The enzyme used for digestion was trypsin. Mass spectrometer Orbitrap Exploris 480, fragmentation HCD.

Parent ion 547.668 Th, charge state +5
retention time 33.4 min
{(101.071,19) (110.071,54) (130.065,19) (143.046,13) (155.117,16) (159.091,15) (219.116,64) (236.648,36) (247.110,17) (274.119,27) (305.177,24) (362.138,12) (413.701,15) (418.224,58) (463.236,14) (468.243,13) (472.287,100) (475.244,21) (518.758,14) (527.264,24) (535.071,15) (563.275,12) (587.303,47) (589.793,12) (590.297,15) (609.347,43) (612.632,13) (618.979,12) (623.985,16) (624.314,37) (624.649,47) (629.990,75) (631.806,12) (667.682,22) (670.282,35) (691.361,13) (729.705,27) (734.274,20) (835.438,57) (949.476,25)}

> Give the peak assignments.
{"y4": 472.287, "y4(2+)": 236.648, "y5 +H": 609.347, "y5(2+)": 305.177, "y7 +PE": 835.438, "y7(2+)": 418.224, "y8 +N": 949.476, "y8(2+)": 475.244, "y15(3+)": 587.303, "y16(3+) +Q": 629.990, "y17(3+) +I": 667.682, "y18(3+) +A": 691.361, "y19(3+) +D": 729.705, "b2 +M[Oxidation]V": 247.110, "b3 +D": 362.138, "b6 +WDA": 734.274, "b6-CH4SO": 670.282, "a2": 219.116, "immonium Q": 101.071, "immonium H": 110.071, "immonium W": 159.091}

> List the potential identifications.
M[Oxidation]VDWDAIQAFRDHALNPEHPVTR
Match confidence: confident, 99%
Next best: -

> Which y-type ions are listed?
y4, y5, y7, y8, y15, y16, y17, y18 and y19.

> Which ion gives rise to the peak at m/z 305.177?
What appears at m/z 305.177 is y5(2+), namely the last 5 residues (HPVTR), charge 2+.